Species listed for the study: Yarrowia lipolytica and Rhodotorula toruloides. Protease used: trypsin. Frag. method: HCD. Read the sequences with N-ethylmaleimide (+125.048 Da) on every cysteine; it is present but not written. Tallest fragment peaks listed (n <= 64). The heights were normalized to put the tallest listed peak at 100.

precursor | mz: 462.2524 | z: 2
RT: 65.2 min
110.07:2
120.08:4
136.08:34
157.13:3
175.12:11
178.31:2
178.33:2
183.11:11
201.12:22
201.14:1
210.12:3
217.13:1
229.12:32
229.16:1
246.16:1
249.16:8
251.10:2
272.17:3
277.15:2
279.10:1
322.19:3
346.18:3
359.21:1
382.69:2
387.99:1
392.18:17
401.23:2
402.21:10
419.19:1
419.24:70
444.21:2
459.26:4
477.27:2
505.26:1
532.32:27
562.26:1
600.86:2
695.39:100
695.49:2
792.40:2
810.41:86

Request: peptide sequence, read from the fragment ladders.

The 2+ precursor at m/z 462.2524 corresponds to a neutral mass of 922.490 Da.

y ladder, read from the C-terminal end, beginning with water plus a proton (19.018):
y1 175.12: +156.10 = R
y2 322.19: +147.07 = F
y3 419.24: +97.05 = P
y4 532.32: +113.08 = L/I
y5 695.39: +163.07 = Y
y6 810.41: +115.02 = D
The gap from the last y ion to the whole peptide (MH+) is 113.09, which corresponds to L/I

The b-ion series, read from the N-terminus, with a start of 1.007 (one proton):
b2 229.12: +228.11 = tentatively D + L/I, or E + V, or M + P, order unknown
b3 392.18: +163.06 = Y

Sequence matched: IDYLPFR (theoretical mass 922.491 Da). The steps do not tell L from I, so the letters chosen there are not shown by the ladders.

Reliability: 0.99
Interpreted peaks:
120.08  immonium F
136.08  immonium Y
175.12  y1
201.12  a2
229.12  b2
249.16  int(YL-CO)
251.10  int(DY-CO)
277.15  int(YL)
279.10  int(DY)
322.19  y2
392.18  b3
401.23  y3-H2O
402.21  y3-NH3
419.24  y3
532.32  y4
695.39  y5
792.40  y6-H2O
810.41  y6